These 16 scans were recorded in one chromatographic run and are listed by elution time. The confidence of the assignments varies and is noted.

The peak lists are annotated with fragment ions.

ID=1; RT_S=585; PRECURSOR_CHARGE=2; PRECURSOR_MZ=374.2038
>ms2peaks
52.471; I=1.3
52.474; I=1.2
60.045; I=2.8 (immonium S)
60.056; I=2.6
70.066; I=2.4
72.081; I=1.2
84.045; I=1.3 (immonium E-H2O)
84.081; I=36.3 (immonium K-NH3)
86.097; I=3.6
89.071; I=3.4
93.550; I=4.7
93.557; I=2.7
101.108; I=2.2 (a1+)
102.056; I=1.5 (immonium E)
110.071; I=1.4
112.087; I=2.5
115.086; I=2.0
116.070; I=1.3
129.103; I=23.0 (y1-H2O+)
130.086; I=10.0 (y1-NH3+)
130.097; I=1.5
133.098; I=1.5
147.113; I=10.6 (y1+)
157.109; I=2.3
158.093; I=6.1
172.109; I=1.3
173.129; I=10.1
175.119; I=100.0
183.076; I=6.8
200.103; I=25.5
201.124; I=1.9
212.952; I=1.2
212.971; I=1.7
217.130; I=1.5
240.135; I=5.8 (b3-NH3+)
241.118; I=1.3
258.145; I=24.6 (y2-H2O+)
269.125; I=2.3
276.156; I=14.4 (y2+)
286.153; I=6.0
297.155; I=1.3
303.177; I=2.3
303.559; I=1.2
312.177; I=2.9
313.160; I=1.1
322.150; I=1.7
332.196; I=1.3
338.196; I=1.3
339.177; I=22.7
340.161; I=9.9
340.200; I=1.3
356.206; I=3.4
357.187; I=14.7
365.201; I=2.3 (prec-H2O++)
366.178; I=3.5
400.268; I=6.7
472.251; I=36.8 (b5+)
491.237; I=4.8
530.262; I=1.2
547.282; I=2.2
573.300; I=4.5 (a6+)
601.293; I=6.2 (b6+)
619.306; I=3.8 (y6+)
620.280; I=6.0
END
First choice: KGASQEK (weak, 55%); else something else (weak, 45%)

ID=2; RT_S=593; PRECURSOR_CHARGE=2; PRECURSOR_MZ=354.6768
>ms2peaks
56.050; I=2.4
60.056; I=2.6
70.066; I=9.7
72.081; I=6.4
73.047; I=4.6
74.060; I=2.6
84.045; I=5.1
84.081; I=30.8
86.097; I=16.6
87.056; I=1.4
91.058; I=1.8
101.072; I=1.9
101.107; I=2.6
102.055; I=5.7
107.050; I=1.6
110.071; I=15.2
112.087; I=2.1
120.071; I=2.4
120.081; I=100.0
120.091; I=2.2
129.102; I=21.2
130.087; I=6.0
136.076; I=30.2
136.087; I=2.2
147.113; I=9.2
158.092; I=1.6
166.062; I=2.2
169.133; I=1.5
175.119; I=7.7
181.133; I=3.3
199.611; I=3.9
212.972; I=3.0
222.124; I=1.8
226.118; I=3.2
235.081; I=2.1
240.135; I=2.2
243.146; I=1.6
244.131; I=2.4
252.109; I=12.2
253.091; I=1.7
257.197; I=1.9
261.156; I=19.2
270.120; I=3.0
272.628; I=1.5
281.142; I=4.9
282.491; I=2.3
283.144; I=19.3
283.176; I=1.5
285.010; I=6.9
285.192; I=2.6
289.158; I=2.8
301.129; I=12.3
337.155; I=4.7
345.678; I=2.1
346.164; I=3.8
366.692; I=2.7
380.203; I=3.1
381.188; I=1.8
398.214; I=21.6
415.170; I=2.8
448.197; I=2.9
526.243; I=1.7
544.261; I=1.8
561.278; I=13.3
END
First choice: no confident match

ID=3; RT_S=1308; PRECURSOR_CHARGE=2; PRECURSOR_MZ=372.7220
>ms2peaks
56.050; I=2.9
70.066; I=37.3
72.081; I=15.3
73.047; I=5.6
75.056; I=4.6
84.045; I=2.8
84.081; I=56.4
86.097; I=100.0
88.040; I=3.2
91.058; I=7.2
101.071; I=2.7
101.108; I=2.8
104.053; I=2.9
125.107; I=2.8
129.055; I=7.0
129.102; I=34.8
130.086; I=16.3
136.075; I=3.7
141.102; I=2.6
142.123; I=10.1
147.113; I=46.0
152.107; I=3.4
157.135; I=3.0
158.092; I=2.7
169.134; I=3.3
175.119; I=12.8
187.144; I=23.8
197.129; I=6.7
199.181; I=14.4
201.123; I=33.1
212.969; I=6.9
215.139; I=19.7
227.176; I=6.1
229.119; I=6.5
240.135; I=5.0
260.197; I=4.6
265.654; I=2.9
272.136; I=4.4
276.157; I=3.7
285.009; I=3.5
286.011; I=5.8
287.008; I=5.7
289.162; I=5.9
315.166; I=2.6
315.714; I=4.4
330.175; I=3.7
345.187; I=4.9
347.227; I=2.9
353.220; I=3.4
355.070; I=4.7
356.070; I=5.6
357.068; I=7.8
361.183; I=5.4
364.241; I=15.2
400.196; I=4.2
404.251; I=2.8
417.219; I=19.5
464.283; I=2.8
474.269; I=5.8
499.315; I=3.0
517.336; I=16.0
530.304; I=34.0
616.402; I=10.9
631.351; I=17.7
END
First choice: none found

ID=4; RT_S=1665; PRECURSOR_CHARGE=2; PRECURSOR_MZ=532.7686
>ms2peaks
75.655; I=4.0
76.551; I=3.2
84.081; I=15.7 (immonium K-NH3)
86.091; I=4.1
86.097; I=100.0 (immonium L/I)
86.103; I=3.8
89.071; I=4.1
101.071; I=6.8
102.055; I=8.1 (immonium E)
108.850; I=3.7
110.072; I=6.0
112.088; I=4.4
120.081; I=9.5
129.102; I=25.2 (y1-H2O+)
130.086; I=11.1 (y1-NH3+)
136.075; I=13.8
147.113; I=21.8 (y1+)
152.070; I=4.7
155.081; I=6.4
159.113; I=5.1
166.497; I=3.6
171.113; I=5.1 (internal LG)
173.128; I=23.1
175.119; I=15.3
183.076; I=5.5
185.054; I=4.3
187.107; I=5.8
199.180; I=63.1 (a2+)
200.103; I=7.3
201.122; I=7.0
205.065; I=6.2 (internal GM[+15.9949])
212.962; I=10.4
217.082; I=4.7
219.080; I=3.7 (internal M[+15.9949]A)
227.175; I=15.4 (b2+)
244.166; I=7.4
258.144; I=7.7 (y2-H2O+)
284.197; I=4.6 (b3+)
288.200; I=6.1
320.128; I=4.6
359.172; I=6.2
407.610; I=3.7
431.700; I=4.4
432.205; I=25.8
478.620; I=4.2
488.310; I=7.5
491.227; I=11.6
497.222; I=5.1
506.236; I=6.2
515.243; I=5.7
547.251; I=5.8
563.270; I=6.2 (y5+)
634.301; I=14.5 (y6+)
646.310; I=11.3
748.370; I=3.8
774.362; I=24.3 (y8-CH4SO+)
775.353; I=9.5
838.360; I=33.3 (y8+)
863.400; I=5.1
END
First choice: LLGM[+15.9949]AGTEEK (moderate, 80%); else something else (very weak, 20%)

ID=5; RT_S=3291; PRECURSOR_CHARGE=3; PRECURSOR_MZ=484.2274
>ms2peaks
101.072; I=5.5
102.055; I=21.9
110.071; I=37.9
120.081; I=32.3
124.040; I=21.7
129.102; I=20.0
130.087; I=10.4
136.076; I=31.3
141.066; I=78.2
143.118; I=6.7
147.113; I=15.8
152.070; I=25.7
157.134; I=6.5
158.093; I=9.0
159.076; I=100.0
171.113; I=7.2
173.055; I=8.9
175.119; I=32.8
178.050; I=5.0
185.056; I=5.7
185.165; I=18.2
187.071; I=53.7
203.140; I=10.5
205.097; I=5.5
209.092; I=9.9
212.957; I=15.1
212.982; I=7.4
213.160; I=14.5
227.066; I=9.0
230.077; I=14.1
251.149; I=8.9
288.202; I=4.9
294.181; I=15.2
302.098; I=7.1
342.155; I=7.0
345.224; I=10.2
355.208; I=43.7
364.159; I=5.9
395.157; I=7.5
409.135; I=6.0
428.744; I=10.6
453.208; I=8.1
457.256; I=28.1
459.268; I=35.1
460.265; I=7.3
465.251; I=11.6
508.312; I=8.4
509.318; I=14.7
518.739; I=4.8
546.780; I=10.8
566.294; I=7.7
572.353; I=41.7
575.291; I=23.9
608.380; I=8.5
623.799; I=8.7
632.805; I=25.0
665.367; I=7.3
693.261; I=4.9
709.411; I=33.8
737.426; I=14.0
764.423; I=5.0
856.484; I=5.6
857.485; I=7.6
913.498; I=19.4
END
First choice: not identified

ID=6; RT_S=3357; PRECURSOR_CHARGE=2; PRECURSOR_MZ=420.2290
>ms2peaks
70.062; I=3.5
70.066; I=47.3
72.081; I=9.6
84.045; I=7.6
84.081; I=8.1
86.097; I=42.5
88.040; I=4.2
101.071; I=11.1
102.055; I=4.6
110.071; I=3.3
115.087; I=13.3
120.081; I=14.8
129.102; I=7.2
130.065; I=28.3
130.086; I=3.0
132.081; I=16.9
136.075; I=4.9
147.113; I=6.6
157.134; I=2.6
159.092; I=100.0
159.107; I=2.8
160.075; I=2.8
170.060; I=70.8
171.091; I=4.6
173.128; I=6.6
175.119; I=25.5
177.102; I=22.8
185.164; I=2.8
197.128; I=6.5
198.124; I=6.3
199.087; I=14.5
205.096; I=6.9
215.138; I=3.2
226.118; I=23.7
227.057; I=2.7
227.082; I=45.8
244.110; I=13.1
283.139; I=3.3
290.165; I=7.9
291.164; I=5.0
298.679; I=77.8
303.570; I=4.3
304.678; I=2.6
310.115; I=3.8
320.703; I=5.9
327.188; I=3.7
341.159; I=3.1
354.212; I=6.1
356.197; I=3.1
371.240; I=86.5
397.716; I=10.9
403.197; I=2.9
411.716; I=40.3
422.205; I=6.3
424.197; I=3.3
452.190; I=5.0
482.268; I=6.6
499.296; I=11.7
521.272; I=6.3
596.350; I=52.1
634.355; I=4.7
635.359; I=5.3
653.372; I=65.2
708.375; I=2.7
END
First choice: no peptide assigned

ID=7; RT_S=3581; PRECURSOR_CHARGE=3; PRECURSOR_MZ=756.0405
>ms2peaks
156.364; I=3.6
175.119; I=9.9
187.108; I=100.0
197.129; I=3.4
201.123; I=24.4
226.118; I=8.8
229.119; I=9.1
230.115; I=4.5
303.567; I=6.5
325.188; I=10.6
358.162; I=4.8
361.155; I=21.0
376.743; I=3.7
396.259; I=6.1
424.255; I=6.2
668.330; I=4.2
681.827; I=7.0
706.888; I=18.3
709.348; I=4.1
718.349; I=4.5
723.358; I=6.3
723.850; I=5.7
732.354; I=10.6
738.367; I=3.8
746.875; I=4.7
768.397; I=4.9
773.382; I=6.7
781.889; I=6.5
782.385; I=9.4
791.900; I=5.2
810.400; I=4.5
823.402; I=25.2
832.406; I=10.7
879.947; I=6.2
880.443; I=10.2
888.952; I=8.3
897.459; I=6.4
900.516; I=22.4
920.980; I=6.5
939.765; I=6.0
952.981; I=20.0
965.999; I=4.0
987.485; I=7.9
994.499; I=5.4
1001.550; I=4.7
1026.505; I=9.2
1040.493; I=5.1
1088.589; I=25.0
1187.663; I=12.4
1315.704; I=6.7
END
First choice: none found
Part of the spectrum fits: VPQVSTPTLVEVSR/2 at m/z 756.42, with y1+ 175.119, b2+ 197.129, b3+ 325.188, b4+ 424.255, y8+ 900.516, y10+ 1088.589, y11+ 1187.663

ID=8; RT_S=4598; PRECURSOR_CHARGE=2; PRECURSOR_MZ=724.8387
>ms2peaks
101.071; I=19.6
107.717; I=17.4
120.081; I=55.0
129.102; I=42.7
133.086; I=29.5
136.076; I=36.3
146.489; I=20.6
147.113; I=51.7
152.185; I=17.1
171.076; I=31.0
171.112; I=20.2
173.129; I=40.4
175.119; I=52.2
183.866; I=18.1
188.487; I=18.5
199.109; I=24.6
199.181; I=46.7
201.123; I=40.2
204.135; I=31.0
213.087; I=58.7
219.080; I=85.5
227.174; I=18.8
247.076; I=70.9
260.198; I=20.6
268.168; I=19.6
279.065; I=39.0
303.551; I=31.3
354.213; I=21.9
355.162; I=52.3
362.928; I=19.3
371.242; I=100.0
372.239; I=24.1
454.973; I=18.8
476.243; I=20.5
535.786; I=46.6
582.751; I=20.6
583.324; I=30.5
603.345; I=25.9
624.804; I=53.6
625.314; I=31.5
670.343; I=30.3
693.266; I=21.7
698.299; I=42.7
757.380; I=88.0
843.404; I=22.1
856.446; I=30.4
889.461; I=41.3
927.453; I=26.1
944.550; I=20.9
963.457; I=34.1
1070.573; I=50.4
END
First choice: unknown

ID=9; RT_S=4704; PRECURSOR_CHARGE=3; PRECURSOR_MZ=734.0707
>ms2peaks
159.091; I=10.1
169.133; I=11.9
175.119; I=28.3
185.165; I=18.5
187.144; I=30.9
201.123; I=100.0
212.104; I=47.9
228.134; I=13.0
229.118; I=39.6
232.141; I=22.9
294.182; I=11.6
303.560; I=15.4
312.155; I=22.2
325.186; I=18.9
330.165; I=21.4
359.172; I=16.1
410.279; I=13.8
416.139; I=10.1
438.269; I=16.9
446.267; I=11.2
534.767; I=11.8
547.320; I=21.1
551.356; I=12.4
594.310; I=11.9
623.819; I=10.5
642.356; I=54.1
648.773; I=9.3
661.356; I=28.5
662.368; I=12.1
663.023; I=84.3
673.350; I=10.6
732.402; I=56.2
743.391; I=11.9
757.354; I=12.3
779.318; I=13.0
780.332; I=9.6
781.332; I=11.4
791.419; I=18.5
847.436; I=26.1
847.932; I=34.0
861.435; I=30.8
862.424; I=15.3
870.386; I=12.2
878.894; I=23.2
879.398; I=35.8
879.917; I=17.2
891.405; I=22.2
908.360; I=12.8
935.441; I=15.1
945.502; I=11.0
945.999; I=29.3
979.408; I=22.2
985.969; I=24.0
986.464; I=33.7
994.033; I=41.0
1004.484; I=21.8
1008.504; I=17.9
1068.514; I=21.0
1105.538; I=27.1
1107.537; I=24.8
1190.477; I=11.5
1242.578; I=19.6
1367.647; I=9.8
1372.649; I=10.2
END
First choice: no peptide assigned

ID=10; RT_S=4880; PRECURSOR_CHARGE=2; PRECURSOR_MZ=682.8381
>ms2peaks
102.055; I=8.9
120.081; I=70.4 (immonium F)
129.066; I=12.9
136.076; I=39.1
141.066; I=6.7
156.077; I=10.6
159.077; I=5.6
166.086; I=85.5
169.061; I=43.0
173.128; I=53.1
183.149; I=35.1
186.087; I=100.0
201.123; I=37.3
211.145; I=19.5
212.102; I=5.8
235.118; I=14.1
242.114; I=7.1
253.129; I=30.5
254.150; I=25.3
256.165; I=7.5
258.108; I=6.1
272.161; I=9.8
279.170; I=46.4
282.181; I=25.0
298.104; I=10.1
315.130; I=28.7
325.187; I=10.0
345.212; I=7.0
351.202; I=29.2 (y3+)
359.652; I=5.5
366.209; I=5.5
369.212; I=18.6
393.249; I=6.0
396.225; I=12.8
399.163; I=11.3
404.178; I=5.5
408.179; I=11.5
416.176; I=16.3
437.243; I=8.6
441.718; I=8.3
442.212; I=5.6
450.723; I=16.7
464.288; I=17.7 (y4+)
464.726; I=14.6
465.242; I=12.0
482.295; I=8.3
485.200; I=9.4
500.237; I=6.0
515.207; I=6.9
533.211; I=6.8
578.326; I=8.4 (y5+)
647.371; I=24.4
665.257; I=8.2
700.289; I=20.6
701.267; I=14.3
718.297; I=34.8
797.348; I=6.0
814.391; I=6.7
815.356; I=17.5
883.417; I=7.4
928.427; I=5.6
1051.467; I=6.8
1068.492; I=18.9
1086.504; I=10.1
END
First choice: VAADWM[+15.9949]PNLGFK (very weak, 35%); else something else (moderate, 65%)

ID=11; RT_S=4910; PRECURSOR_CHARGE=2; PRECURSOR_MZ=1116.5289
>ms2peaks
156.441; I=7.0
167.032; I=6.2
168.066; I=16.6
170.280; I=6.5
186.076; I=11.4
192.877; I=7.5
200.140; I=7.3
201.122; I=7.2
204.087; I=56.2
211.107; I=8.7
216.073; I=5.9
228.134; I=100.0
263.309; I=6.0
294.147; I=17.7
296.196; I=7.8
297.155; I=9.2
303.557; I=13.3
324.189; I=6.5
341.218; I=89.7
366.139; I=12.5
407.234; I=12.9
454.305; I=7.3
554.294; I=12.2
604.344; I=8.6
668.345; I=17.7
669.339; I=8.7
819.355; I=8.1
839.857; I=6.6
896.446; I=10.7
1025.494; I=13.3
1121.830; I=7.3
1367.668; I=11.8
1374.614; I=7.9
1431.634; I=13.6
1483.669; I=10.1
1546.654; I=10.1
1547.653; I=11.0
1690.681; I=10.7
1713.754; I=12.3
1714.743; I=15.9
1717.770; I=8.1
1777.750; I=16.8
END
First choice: no confident match

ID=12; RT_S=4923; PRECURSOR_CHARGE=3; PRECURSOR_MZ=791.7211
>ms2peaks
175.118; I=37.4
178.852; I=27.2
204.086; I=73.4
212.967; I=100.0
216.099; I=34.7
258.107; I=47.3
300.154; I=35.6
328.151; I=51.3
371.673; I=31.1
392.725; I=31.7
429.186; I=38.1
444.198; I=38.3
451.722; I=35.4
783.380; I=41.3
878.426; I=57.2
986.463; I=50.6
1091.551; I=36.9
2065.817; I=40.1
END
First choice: no reliable match

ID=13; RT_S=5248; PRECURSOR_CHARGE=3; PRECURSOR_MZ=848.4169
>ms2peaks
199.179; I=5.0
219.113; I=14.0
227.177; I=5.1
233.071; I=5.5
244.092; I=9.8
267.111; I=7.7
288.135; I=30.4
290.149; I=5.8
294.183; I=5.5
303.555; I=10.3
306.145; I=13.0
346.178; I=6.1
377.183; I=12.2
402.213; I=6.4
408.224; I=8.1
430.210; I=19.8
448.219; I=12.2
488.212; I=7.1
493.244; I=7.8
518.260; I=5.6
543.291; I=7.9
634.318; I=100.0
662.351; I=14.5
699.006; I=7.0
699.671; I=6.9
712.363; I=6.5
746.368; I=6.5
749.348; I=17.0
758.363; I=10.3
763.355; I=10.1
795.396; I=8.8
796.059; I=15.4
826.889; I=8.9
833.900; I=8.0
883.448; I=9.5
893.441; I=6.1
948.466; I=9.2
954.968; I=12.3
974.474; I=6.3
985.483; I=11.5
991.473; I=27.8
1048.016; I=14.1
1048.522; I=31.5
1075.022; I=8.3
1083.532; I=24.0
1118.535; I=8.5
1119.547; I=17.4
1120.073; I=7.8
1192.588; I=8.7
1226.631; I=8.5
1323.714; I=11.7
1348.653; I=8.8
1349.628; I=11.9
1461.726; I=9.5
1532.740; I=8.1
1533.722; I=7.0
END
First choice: unknown

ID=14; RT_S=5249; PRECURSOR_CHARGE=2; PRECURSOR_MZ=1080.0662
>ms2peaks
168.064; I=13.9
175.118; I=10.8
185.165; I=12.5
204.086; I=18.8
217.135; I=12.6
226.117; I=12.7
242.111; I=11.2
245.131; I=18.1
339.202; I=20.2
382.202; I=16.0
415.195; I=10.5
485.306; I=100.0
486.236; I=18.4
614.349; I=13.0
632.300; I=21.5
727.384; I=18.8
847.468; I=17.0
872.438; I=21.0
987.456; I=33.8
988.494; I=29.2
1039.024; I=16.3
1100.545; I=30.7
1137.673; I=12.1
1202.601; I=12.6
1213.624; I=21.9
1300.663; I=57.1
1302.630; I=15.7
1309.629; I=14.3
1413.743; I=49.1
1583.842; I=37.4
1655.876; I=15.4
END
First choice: unknown

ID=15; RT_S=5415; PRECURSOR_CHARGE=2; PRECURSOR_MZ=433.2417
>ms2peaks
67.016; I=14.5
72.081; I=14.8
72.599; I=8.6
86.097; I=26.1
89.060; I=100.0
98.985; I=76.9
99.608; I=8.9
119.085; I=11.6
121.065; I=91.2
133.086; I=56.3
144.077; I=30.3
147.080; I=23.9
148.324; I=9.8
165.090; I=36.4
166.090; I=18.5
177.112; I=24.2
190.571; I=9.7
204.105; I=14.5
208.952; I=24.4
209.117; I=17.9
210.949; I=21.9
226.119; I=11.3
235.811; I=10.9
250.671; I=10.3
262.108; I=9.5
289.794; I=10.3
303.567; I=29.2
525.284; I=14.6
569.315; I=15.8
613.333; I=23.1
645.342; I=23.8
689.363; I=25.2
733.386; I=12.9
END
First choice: no peptide assigned

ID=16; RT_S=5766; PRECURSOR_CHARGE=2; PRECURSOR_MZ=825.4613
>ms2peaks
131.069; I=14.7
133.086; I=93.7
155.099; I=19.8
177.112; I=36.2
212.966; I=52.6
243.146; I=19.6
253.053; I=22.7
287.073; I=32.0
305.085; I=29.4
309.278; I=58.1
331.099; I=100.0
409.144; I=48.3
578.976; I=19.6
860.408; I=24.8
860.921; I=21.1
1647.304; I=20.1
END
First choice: no confident match

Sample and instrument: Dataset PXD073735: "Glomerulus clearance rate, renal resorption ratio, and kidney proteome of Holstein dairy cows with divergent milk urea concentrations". Organism of origin: Bos taurus. Sample details: strain: German Holstein; material: kidney cortex and medulla; medium: total mixed ration, 15% crude protein. The enzyme used for digestion was trypsin. These spectra were measured on Q Exactive HF.